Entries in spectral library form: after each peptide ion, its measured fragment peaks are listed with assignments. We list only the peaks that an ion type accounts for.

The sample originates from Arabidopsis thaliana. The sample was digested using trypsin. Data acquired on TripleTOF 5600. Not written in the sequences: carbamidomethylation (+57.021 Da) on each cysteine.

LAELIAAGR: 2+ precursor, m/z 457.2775
729.424,1.00 <y7>
487.300,0.93 <y5>
600.386,0.75 <y6>
314.169,0.69 <b3>
374.219,0.69 <y4>
185.127,0.46 <b2>
303.175,0.29 <y3>
800.461,0.29 <y8>
157.135,0.23 <a2>
175.121,0.12 <y1>
ID confidence: 99%

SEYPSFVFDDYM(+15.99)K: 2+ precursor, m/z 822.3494
1264.557,1.00 <y10>
933.404,0.44 <y7>
834.330,0.44 <y6>
217.083,0.40 <b2>
1200.558,0.36 <y10-64>
714.315,0.23 <y11^2>
632.774,0.22 <y10^2>
770.335,0.22 <y12-17^2>
810.362,0.21 <b7>
1167.502,0.14 <y9>
136.074,0.10 <immonium Y>
572.242,0.10 <y4>
1080.479,0.10 <y8>
1246.530,0.10 <y10-18>
1427.621,0.10 <y11>
189.084,0.07 <a2>
294.154,0.07 <y2>
332.160,0.07 <int PSF>
1497.582,0.03 <b12>
ID confidence: 99%

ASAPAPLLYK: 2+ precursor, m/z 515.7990
801.485,1.00 <y7>
633.397,0.71 <y5>
401.249,0.38 <y7^2>
704.444,0.19 <y6>
211.143,0.19 <int PL>
310.179,0.17 <y2>
324.228,0.17 <int PLL>
212.104,0.16 <b3-18>
141.102,0.15 <int AP-28>
872.526,0.14 <y8>
423.259,0.13 <y3>
169.096,0.12 <int AP>
436.764,0.11 <y8^2>
266.148,0.08 <int PAP>
147.114,0.08 <y1>
379.234,0.07 <int PAPL>
655.383,0.07 <int PAPLLY>
141.066,0.06 <b2-18>
487.290,0.05 <int PLLY>
317.202,0.04 <y5^2>
130.088,0.04 <y1-17>
136.075,0.04 <immonium Y>
129.103,0.04 <y1-18>
536.347,0.04 <y4>
159.074,0.03 <b2>
ID confidence: 99%

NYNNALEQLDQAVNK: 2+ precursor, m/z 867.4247
1044.529,1.00 <y9>
1157.622,0.69 <y10>
915.483,0.39 <y8>
1342.690,0.39 <y12>
1456.714,0.39 <y13>
674.348,0.37 <y6>
1228.664,0.35 <y11>
858.907,0.34 <precursor-17^2>
787.433,0.29 <y7>
261.157,0.28 <y2>
278.112,0.28 <b2>
431.261,0.20 <y4>
1473.700,0.20 <b13>
250.116,0.20 <a2>
898.468,0.16 <y8-17>
261.087,0.16 <b2-17>
360.219,0.16 <y3>
559.317,0.16 <y5>
1060.502,0.14 <b9>
506.196,0.12 <b4>
690.323,0.12 <b6>
930.398,0.12 <b8-17>
858.412,0.10 <precursor-18^2>
1374.622,0.10 <b12>
1140.595,0.10 <y10-17>
1303.577,0.08 <b11>
375.126,0.08 <b3-17>
560.218,0.08 <b5-17>
728.868,0.08 <y13^2>
1027.516,0.06 <y9-17>
1325.657,0.06 <y12-17>
414.228,0.06 <y4-17>
559.230,0.06 <b5-18>
1175.553,0.06 <b10>
1286.569,0.06 <b11-17>
136.077,0.04 <immonium Y>
ID confidence: 99%

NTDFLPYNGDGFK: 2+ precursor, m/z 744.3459
897.408,1.00 <y8>
1010.491,0.31 <y9>
1272.602,0.28 <y11>
478.195,0.25 <b4>
591.281,0.25 <b5>
216.098,0.16 <b2>
547.210,0.11 <int PYNGD>
314.096,0.10 <b3-17>
1157.562,0.10 <y10>
450.197,0.08 <a4>
573.269,0.08 <b5-18>
147.110,0.08 <y1>
188.102,0.08 <a2>
331.124,0.08 <b3>
735.352,0.08 <precursor-18^2>
461.167,0.06 <b4-17>
637.305,0.06 <y6>
735.842,0.06 <precursor-17^2>
199.072,0.03 <b2-17>
992.490,0.03 <y9-18>
1355.649,0.02 <y12-18>
ID confidence: 99%